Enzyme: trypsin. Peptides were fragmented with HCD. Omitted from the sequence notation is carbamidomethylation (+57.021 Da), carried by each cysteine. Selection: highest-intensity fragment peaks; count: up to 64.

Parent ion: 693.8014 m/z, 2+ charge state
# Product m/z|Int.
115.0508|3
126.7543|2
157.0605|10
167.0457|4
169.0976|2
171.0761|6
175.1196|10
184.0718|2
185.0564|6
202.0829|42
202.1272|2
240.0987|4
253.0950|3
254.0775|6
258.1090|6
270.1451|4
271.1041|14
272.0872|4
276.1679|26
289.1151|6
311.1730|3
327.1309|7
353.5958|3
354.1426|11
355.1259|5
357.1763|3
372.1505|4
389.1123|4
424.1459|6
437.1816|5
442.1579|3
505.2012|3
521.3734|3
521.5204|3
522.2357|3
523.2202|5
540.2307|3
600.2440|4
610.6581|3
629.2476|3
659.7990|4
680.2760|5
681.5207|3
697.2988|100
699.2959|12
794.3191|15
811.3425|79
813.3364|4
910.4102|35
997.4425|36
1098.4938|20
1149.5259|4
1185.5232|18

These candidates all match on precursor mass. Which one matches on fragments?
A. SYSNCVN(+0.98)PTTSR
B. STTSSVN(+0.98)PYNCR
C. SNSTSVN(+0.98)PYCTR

Candidate C, SNSTSVN(+0.98)PYCTR.

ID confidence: confident, 99%
Explained peaks: 175.12 -> y1+, 184.07 -> b2-H2O+, 185.06 -> b2-NH3+, 202.08 -> b2+, 271.10 -> b3-H2O+, 272.09 -> b3-NH3+, 276.17 -> y2+, 289.12 -> b3+, 372.15 -> b4-H2O+, 794.32 -> y6-NH3+, 811.34 -> y6+, 910.41 -> y7+, 997.44 -> y8+, 1098.49 -> y9+, 1185.52 -> y10+